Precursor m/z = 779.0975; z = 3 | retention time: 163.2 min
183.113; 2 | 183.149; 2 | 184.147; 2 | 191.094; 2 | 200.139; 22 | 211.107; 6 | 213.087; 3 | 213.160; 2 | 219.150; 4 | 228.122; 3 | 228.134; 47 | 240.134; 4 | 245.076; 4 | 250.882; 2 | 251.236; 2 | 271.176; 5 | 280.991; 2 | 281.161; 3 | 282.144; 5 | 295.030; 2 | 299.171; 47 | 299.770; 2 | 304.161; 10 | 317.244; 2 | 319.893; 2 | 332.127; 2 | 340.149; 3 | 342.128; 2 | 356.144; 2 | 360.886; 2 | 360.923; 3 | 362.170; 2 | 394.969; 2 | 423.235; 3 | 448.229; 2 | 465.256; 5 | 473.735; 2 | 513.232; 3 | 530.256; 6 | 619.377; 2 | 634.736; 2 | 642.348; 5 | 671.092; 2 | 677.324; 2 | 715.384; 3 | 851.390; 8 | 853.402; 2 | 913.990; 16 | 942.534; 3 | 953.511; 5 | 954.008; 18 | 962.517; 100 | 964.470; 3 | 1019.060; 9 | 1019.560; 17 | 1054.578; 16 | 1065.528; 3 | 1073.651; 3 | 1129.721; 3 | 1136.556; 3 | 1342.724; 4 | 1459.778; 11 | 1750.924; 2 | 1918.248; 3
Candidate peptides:
  NLALPPGGRPILATISSFPEER: almost certain, 99%
Mods: none; Chemical formula: C105H171N29O31; Theoretical neutral mass: 2334.2696 Da; Explained intensity: 80%; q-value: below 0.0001; Protein match: N-acetyltransferase domain-containing protein (CT1733, Q8KBQ2); Protein positions: 163-184; Species: Chlorobaculum tepidum
Peaks accounted for: 200.139 a(2) | 211.107 b(2)-NH3 | 228.134 b(2) | 271.176 a(3) | 281.161 b(3)-H2O | 282.144 b(3)-NH3 | 299.171 b(3) | 304.161 y(2) | 356.144 PEE internal | 465.256 PPGGR internal | 473.735 y(8)-H2O^2+ | 513.232 y(4)-NH3 | 530.256 y(4) | 677.324 y(5) | 851.390 y(7) | 913.990 y(17)^2+ | 953.511 y(18)-H2O^2+ | 954.008 y(18)-NH3^2+ | 962.517 y(18)^2+ | 964.470 y(8) | 1019.060 y(19)^2+ | 1019.560 y(19)^2+ M+1 | 1054.578 y(20)^2+ | 1065.528 y(9) | 1136.556 y(10) | 1459.778 y(13)

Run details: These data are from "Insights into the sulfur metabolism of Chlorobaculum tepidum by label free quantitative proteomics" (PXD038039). The sample was obtained from Chlorobaculum tepidum TLS. Conditions of this sample: material: whole cell lysate; time: 40 hours post incubation. The protein sample was treated with trypsin for digestion. Fragment ions were generated by HCD.